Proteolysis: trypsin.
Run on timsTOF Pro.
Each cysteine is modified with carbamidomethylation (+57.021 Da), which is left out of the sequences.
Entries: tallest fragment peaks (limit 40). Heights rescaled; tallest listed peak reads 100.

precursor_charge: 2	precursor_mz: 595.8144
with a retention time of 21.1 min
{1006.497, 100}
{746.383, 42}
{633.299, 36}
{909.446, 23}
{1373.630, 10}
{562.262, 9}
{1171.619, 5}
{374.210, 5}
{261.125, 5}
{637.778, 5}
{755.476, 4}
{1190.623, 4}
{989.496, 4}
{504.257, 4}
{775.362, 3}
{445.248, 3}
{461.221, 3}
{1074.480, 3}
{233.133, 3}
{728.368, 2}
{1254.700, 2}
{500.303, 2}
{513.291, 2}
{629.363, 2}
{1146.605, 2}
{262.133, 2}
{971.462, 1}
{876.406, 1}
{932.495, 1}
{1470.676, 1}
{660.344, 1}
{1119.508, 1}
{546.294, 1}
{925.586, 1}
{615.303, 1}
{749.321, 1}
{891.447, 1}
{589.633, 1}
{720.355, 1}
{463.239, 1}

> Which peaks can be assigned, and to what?
y5 at 562.262, y6 +A at 633.299, y7 +I at 746.383, y8 +Y at 909.446, y9 +P at 1006.497, b4 at 445.248, b6 +IA at 629.363, y7-H2O at 728.368, y8-H2O at 891.447, prec at 1190.623, int. PY at 261.125, int. IPY at 374.210, int. PYIAT at 546.294

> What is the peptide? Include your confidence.
1. AIPYIATNDGR | 99%

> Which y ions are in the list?
y5, y6, y7, y8 and y9.

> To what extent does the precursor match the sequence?
Since the calculated m/z is 595.8118, the error works out to +4.3 ppm.

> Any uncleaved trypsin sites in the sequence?
None were missed.